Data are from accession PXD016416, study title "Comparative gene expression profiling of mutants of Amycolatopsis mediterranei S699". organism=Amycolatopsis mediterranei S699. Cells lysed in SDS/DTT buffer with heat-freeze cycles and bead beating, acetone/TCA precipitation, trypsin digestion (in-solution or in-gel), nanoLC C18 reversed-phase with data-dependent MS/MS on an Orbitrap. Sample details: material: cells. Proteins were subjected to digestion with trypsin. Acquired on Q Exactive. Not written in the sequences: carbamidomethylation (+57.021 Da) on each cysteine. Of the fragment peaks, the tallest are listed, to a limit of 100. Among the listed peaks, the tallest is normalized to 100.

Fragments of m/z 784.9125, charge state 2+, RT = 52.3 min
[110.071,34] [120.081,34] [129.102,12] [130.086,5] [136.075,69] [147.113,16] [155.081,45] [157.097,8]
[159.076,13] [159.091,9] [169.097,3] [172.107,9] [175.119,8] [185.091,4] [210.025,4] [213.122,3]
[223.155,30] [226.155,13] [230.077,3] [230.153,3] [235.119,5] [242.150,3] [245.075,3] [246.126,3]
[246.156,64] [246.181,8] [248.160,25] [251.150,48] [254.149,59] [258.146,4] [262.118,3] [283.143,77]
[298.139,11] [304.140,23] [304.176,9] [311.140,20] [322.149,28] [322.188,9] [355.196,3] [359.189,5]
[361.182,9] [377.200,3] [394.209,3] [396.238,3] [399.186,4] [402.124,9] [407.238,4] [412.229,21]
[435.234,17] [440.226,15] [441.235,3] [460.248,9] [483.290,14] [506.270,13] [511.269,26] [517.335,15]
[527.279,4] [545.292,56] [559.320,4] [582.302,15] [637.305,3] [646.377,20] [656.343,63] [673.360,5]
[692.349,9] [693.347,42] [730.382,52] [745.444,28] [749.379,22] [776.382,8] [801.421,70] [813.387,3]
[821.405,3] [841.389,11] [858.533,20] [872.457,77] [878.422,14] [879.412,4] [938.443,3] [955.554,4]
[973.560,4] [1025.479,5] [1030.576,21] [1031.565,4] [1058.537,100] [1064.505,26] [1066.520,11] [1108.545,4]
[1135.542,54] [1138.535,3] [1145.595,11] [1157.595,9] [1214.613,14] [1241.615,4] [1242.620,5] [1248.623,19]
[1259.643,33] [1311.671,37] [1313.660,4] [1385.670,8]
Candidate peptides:
  TGVPGVWAAGNVVDAR: 0.99
Mods: none
Elemental formula: C69H109N21O21
Backbone bonds with an ion: 14 of 15
Protein match: Thioredoxin reductase (RAM_21455, A0A9R0NY33)
Observed mass: 1567.810 Da
Fragment ions: 1058.537 -> y_10, 872.457 -> y_9, 801.421 -> y_8, 246.156 -> y_2, 656.343 -> y_13 2+, 254.149 -> internal-GVP, 730.382 -> y_7, 1311.671 -> y_13, 582.302 -> internal-PGVWAA, 440.226 -> internal-PGVW, 1214.613 -> y_12, 159.076 -> b_2, 1157.595 -> y_11, 159.091 -> imm W, 460.248 -> y_4, 361.182 -> y_3, 175.119 -> y_1, 673.360 -> y_6, 258.146 -> b_3, 559.320 -> y_5, 230.153 -> a_3, 394.209 -> b_5-H2O, 355.196 -> b_4
Probably co-isolated: YFNDGDIVEGTIVK (2+, m/z 785.39): 147.113 -> y_1, 246.181 -> y_2, 311.140 -> b_2, 517.335 -> y_5, 646.377 -> y_6, 745.444 -> y_7, 1030.576 -> y_10, 1145.595 -> y_11, 1259.643 -> y_12